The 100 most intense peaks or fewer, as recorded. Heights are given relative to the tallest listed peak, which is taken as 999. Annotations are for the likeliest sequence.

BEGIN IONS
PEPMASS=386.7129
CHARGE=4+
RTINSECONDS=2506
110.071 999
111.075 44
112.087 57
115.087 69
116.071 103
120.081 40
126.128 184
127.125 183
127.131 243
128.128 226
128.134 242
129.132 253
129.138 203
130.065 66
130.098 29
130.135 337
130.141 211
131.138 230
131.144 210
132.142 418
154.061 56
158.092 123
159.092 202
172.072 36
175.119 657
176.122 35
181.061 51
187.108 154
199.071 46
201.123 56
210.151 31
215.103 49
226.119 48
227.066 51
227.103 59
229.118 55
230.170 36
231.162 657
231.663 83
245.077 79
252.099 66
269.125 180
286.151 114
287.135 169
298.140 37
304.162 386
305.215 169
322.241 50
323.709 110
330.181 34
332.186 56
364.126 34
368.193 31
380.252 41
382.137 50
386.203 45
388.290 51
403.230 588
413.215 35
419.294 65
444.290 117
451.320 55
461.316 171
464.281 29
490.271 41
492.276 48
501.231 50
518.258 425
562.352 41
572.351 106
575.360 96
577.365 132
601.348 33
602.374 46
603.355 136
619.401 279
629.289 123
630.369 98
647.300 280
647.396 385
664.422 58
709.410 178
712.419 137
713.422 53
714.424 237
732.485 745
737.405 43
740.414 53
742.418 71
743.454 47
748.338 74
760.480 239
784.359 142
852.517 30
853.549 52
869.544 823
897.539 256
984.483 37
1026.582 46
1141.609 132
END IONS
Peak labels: y1 +R (175.119) | y2 +E (304.162) | y3 +V (403.230) | y4 +D (518.258) | y5 +E (647.300) | y6 +H (784.359) | b1 +(tmtpro)-R (461.316) | b1 2+ (231.162) | b2 +W (647.396) | b3 +I (760.480) | b4 +H (897.539) | b5 +E (1026.582) | b6 +D (1141.609) | y1-NH3 (158.092) | y2-H2O (286.151) | y2-NH3 (287.135) | y4-NH3 (501.231) | y5-H2O (629.289) | b2-NH3 (630.369) | b3-NH3 (743.454) | a2 (619.401) | a3 (732.485) | a4 (869.544) | int DV-CO (187.108) | int VE-CO (201.123) | int DV (215.103) | int ED-H2O (227.066) | int VE (229.118) | int ED (245.077) | int HED-H2O (364.126) | int HED (382.137) | imm. H (110.071) | imm. R-NH3 (112.087) | imm. W (159.092) | whole tag (305.215) | tag reporter (126.128) | tag reporter (127.125) | tag reporter (127.131) | tag reporter (128.128) | tag reporter (128.134) | tag reporter (129.132) | tag reporter (129.138) | tag reporter (130.135) | tag reporter (130.141) | tag reporter (131.138) | tag reporter (131.144) | tag reporter (132.142) | imm. H iso1 (111.075) | y1 iso1 (176.122) | b1 2+ iso1 (231.663)
Plausible peptides:
1. (tmtpro)-RWIHEDVER 99%
Modified residues: a TMTpro tag on the N-terminus
Molecular formula: C62[13C]7H107N19[15N]2O19
Precursor error: -0.2 ppm
Matched intensity: 78%
From protein: Calumenin (Calu, O35887)
Species: Mus musculus

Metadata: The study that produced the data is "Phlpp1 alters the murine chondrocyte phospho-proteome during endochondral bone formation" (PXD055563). Origin (species): Mus musculus. Sample conditions: material: chondrocytes; extract: total protein (unenriched); fraction: 01. The sample was digested using trypsin. Instrument of acquisition: Orbitrap Fusion Lumos.